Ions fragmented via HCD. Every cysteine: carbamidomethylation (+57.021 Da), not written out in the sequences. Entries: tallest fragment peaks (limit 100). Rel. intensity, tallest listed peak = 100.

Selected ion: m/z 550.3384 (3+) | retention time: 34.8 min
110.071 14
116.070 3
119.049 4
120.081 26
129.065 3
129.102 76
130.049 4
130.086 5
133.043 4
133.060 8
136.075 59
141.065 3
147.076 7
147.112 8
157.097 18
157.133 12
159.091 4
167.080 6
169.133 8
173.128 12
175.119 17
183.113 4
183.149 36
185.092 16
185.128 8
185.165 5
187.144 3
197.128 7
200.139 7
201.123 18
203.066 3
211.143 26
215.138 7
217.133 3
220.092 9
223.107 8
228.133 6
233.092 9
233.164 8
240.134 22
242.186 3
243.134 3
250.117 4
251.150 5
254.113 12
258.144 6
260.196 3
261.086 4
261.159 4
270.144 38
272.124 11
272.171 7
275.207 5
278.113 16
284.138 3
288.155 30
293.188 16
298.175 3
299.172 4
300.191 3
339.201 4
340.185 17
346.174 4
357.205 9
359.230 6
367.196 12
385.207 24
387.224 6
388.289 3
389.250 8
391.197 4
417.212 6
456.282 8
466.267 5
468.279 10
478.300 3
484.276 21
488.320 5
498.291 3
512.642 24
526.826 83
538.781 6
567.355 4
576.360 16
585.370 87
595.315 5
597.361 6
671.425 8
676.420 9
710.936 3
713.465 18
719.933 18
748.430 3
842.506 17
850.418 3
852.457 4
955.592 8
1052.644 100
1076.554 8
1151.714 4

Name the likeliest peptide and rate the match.
LPSSLVPLEKPVTLR, 0.99

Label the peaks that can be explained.
y1+ 175.12
y3+ 389.25
y4+ 488.32
y5+ 585.37
y5++ 293.19
y6+ 713.47
y7+ 842.51
y8+ 955.59
y8++ 478.30
y9+ 1052.64
y9++ 526.83
y10+ 1151.71
y10++ 576.36
y12++ 676.42
y13++ 719.93
y14+++ 512.64
b2+ 211.14
b3+ 298.18
b4+ 385.21
b5+ 498.29
b6+ 597.36
y5-H2O+ 567.36
b4-H2O+ 367.20
a2+ 183.15
int(PS-CO) 157.10
int(PS-H2O) 167.08
int(VP-CO) 169.13
int(SL-CO) 173.13
int(SL-H2O) 183.11
int(PS) 185.09
int(TL-CO) 187.14
int(VP) 197.13
int(SL) 201.12
int(TL) 215.14
int(EK-H2O) 240.13
int(LE) 243.13
int(PSS-H2O) 254.11
int(EK) 258.14
int(SSL-H2O) 270.14
int(PSS) 272.12
int(SSL) 288.16
int(SLV) 300.19
int(PLE) 340.19
int(SSLV) 387.22
int(PLEK) 468.28
int(PSSLV) 484.28
Probably co-isolated: YNLAIGSTCPWLKK (3+), giving y1+ 147.11, y2+ 275.21, b2+ 278.11, y3+ 388.29, b3+ 391.20, y5+ 671.43, y9+ 1076.55